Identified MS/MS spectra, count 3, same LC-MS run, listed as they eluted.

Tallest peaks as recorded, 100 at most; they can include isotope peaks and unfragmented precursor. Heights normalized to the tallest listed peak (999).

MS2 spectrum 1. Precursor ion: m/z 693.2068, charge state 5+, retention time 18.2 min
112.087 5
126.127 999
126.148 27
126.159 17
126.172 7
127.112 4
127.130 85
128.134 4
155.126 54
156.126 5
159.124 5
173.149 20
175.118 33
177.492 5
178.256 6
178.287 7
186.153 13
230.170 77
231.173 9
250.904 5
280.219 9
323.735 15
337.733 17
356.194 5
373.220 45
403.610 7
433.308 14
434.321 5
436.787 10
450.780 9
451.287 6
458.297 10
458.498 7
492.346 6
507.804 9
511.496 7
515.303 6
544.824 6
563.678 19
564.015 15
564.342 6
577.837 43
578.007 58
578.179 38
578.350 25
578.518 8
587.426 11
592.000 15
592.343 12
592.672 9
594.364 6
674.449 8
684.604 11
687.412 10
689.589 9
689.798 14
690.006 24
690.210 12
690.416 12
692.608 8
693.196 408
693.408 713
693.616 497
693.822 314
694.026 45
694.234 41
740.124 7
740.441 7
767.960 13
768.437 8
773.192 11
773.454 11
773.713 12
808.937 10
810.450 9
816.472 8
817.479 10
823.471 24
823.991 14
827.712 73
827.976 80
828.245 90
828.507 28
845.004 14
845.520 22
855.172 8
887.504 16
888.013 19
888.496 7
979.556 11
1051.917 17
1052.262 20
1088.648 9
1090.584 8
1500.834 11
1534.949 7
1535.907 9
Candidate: (+229.16)-K(+229.16)SPENTEGK(+229.16)DGSK(+229.16)VTK(+229.16)QEPTR - very likely
Observed mass: 3460.998 Da
Peak annotations: 112.087 is immonium R-NH3, 126.127 is tag reporter, 127.130 is tag reporter, 128.134 is tag reporter, 175.118 is y1, 230.170 is intact tag, 231.173 is intact tag iso1, 337.733 is b2++, 356.194 is y3-NH3, 373.220 is y3, 450.780 is b4++, 507.804 is b5++, 544.824 is y7++, 563.678 is y11+++, 564.015 is y11+++ iso1, 587.426 is b1, 592.000 is b10+++, 674.449 is b2, 689.589 is precursor-H2O^5, 689.798 is precursor-NH3^5, 845.004 is y11++, 887.504 is b10++, 888.013 is b10++ iso1

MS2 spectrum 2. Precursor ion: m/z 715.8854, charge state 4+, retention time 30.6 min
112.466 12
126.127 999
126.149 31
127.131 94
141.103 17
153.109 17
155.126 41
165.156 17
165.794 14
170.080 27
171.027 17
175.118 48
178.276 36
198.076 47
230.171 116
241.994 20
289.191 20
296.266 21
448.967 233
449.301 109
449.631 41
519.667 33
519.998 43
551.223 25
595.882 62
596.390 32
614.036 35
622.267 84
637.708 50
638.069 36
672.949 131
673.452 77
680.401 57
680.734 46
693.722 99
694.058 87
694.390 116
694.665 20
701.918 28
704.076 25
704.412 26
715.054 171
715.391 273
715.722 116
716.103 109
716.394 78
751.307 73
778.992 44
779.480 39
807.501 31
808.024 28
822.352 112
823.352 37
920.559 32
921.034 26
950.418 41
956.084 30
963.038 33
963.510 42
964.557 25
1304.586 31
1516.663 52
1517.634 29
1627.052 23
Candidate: [+229.1629]-TK[+229.1629]IK[+229.1629]ADPDGPEAQAEACSGER - very likely
Observed mass: 2859.512 Da
Peak annotations: 126.127 is tag reporter, 127.131 is tag reporter, 175.118 is y1, 230.171 is intact tag, 448.967 is b6+++, 449.301 is b6+++ iso1, 519.667 is b8+++, 519.998 is b8+++ iso1, 551.223 is y5, 614.036 is b11+++, 622.267 is y6, 637.708 is b12+++, 672.949 is b6++, 673.452 is b6++ iso1, 680.401 is b13+++, 680.734 is b13+++ iso1, 704.076 is b14+++, 704.412 is b14+++ iso1, 751.307 is y7, 778.992 is b8++, 807.501 is b9++, 822.352 is y8, 823.352 is y8 iso1, 920.559 is b11++, 950.418 is y9, 956.084 is b12++, 1304.586 is y13, 1516.663 is y15

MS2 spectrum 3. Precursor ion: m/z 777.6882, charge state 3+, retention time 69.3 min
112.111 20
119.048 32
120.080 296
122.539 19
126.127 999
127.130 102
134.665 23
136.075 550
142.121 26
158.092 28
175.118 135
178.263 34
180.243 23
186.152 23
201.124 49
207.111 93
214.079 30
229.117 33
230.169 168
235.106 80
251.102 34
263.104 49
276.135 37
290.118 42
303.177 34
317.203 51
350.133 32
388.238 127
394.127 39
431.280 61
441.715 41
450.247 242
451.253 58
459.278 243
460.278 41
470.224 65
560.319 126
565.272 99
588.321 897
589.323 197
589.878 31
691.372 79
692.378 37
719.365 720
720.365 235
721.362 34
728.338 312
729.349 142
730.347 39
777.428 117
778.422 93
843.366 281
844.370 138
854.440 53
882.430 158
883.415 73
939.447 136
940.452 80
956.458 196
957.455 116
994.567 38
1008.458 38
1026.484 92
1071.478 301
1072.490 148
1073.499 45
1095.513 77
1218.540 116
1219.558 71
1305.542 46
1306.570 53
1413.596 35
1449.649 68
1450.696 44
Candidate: (+229.16)-SAAEMYGSSFDLDYDFQR - near certain
Observed mass: 2330.043 Da
Peak annotations: 120.080 is immonium F, 126.127 is tag reporter, 127.130 is tag reporter, 136.075 is immonium Y, 158.092 is y1-NH3, 175.118 is y1, 201.124 is internal DL-CO, 229.117 is internal DL, 230.169 is intact tag, 235.106 is internal SF, 263.104 is internal FD, 276.135 is internal FQ, 303.177 is y2, 317.203 is b1, 350.133 is internal SFD, 388.238 is b2, 394.127 is internal DYD, 431.280 is a3, 450.247 is y3, 451.253 is y3 iso1, 459.278 is b3, 460.278 is b3 iso1, 470.224 is y7-NH3++, 565.272 is y4, 588.321 is b4, 589.323 is b4 iso1, 719.365 is b5, 720.365 is b5 iso1, 728.338 is y5, 843.366 is y6, 844.370 is y6 iso1, 882.430 is b6, 939.447 is b7, 940.452 is b7 iso1, 956.458 is y7, 957.455 is y7 iso1, 1008.458 is b8-H2O, 1026.484 is b8, 1071.478 is y8, 1072.490 is y8 iso1, 1073.499 is y8 iso2, 1095.513 is b9-H2O, 1218.540 is y9, 1449.649 is y12

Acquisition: Organisms in this study: Homo sapiens and Rattus norvegicus. Peptides were generated by digestion with Arg-C. MS instrument: Orbitrap Fusion Lumos | fragmentation: HCD.